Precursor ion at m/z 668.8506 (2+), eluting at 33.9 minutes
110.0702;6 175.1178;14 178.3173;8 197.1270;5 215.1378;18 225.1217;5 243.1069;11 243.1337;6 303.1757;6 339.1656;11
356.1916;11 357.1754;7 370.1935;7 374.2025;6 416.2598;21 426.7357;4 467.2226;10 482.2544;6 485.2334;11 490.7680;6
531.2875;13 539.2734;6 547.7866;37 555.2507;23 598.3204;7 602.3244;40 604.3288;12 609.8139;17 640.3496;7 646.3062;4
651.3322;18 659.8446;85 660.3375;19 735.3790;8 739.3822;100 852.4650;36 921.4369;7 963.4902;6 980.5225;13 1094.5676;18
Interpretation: EINQLHADIQR
Estimated probability: 0.99
PTMs: none; Calculated monoisotopic mass: 1335.6895 Da; Matched intensity: 87%; Bonds covered: 10 of 10; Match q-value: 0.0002; Order not shown by the fragments: none
What each peak is:
ion	m/z
imm(H)	110.07
y1	175.12
a2	215.14
b2-H2O	225.12
int NQ	243.11
b2	243.13
y2	303.18
b3-H2O	339.17
int INQ	356.19
b3	357.18
y6^2+	370.19
y3	416.26
y7^2+	426.74
b4-H2O	467.22
y8-NH3^2+	482.25
b4	485.23
y8^2+	490.77
y4	531.29
y9-NH3^2+	539.27
y9^2+	547.79
b5	598.32
y5	602.32
y10^2+	604.33
precursor-H2O^2+	659.84
precursor-NH3^2+	660.34
b6	735.38
y6	739.38
y7	852.47
b8	921.44
y8-NH3	963.49
y8	980.52
y9	1094.57

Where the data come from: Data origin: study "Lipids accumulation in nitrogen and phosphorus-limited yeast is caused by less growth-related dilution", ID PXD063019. Species in the dataset: Yarrowia lipolytica and Rhodotorula toruloides. Experimental condition: strain: IFO0880; material: cells; method: label-free data-dependent acquisition, Orbitrap Fusion Lumos. Proteins were cut into peptides with trypsin. Precursors were fragmented using HCD.